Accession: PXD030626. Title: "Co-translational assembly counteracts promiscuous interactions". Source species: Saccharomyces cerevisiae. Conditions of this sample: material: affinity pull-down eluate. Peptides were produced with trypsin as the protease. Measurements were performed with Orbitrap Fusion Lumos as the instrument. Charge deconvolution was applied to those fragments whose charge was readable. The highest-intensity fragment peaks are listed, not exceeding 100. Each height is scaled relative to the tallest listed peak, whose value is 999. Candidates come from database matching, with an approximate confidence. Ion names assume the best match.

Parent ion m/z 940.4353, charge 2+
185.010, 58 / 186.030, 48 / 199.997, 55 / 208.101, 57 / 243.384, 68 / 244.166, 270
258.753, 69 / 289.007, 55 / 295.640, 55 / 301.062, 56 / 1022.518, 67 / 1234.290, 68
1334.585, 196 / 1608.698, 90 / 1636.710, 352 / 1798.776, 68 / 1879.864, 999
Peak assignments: 1879.864 p, 1636.710 b17, 244.166 y2, 1334.585 b14
Putative peptide: RGDITSAGSTSGEDSSQPK (0.60)
Measured neutral mass: 1878.856 Da